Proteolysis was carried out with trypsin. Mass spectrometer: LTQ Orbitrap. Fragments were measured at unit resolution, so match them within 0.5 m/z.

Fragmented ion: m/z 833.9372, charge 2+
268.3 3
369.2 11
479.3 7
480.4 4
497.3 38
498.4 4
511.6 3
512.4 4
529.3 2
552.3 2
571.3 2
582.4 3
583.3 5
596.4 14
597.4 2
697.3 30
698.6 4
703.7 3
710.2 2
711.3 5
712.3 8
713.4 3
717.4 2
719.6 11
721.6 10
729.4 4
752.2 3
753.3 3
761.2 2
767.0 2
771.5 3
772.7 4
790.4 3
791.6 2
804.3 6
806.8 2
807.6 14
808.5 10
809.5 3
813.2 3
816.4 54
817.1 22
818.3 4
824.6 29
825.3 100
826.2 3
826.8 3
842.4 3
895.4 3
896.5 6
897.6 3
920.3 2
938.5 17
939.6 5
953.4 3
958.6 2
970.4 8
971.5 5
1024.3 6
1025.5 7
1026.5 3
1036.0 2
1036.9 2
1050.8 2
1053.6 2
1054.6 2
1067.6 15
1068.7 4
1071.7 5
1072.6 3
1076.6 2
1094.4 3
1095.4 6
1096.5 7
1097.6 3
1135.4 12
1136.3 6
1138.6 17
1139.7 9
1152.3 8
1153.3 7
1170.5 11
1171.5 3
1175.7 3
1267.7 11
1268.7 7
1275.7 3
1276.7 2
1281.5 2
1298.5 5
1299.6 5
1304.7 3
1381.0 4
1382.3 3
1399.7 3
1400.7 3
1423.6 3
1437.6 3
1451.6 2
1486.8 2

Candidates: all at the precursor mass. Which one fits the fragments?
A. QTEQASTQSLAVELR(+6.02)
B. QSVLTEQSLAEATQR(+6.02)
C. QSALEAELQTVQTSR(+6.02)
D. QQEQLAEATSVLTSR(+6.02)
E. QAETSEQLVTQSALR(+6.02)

The answer is C, QSALEAELQTVQTSR(+6.02).

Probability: 99%
Peak annotations:
ion	m/z
y2	268.3
y3	369.2
y4-H2O	479.3
y4	497.3
y4 M+1	498.4
b5-NH3	512.4
b5	529.3
b6-H2O	582.4
b6-NH3	583.3
y5	596.4
y5 M+1	597.4
y6	697.3
b7-H2O	711.3
b7-NH3	712.3
b7-NH3 M+1	713.4
b7	729.4
b8	842.4
y8	938.5
y8 M+1	939.6
b9-NH3	953.4
b9	970.4
b9 M+1	971.5
b10-H2O	1053.6
y9	1067.6
y9 M+1	1068.7
y10	1138.6
y10 M+1	1139.7
b11	1170.5
b11 M+1	1171.5
y11	1267.7
y11 M+1	1268.7
b13	1399.7
b13 M+1	1400.7
b14	1486.8